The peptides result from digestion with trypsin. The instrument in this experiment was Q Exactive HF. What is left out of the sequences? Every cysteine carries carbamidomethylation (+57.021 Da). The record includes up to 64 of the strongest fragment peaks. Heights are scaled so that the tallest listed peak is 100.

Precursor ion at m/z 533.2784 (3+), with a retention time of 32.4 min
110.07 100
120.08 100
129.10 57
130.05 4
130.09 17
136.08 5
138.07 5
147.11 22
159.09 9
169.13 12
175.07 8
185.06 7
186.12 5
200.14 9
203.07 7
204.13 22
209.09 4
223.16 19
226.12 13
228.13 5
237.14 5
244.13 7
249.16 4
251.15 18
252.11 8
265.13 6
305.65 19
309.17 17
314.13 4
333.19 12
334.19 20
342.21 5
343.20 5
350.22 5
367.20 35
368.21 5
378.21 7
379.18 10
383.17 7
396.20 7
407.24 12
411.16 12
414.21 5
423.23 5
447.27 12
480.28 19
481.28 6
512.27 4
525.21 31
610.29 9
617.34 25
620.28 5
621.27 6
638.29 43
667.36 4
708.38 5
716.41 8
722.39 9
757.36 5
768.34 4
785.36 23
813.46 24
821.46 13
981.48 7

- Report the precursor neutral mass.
  1596.813 Da, found by subtracting 1.00728 from the m/z and multiplying the difference by 3.

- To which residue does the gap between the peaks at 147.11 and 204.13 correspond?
  The residue mass of glycine (G) is 57.02, which matches the gap of 57.02.

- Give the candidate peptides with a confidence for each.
  DSAHNLFPVHIYGK (prob. 0.99)

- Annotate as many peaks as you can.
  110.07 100 imm(H)
120.08 100 imm(F)
129.10 57 y1-18
130.05 4 unknown
130.09 17 y1-17
136.08 5 imm(Y)
138.07 5 unknown
147.11 22 y1
159.09 9 unknown
169.13 12 unknown
175.07 8 a2
185.06 7 b2-18
186.12 5 y2-18
200.14 9 internal NL-28
203.07 7 b2
204.13 22 y2
209.09 4 unknown
223.16 19 internal HI-28
226.12 13 unknown
228.13 5 internal NL
237.14 5 internal VH
244.13 7 unknown
249.16 4 unknown
251.15 18 internal HI
252.11 8 internal HN
265.13 6 unknown
305.65 19 unknown
309.17 17 y5^2
314.13 4 unknown
333.19 12 unknown
334.19 20 internal PVH
342.21 5 unknown
343.20 5 unknown
350.22 5 internal VHI
367.20 35 y3
368.21 5 unknown
378.21 7 unknown
379.18 10 unknown
383.17 7 a4
396.20 7 unknown
407.24 12 y7^2
411.16 12 b4
414.21 5 internal HIY
423.23 5 unknown
447.27 12 internal PVHI
480.28 19 y4
481.28 6 unknown
512.27 4 unknown
525.21 31 b5
610.29 9 unknown
617.34 25 y5
620.28 5 b6-18
621.27 6 b6-17
638.29 43 b6
667.36 4 internal PVHIYG
708.38 5 unknown
716.41 8 y6
722.39 9 unknown
757.36 5 a7
768.34 4 unknown
785.36 23 b7
813.46 24 y7
821.46 13 unknown
981.48 7 b9

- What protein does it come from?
  Vitellogenin B (A0A4Y5R7W2, Locusta migratoria), residues 123 to 136; the same sequence is also encoded elsewhere (other genes: 1).

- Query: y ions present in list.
  y1, y2, y3, y4, y5, y6 and y7.

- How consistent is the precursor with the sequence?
  Expected m/z 533.2756; deviation +5.3 ppm.